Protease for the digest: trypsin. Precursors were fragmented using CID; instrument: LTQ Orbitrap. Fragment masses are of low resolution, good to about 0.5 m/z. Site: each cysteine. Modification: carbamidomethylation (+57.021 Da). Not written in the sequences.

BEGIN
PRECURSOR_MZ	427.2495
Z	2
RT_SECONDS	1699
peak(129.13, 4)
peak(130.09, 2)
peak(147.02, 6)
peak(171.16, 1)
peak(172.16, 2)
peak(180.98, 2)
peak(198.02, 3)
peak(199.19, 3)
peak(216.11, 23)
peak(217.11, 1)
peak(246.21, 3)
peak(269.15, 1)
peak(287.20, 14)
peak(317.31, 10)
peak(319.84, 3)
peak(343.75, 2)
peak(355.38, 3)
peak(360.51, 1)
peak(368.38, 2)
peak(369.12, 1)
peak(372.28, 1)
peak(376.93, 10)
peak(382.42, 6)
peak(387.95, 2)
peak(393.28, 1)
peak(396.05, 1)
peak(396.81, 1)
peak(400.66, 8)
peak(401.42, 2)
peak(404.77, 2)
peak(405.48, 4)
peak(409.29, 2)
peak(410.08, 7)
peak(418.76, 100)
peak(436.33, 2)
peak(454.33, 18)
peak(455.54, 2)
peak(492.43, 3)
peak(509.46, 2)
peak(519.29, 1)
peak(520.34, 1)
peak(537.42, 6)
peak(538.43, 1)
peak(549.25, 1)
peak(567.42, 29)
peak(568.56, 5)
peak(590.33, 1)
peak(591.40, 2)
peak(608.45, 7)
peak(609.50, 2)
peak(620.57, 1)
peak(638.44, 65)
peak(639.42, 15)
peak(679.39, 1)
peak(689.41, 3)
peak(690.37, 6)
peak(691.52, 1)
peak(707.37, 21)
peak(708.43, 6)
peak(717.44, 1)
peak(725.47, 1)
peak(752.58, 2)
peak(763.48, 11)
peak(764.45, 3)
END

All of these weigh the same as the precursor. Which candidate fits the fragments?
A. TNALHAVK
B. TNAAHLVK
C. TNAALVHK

A - TNALHAVK. Matched b and y fragment ions: 16 for A, 11 for B and 9 for C.

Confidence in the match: very strong
Annotated peaks: y1-H2O+ 129.13; y1+ 147.02; b2-NH3+ 199.19; b2+ 216.11; y2+ 246.21; b3+ 287.20; y3+ 317.31; y6++ 319.84; y7++ 376.93; y4+ 454.33; b5+ 537.42; b5+ M+1 538.43; y5+ 567.42; y5+ M+1 568.56; b6-NH3+ 591.40; b6+ 608.45; b6+ M+1 609.50; y6+ 638.44; y6+ M+1 639.42; b7-H2O+ 689.41; b7-NH3+ 690.37; b7-NH3+ M+1 691.52; b7+ 707.37; b7+ M+1 708.43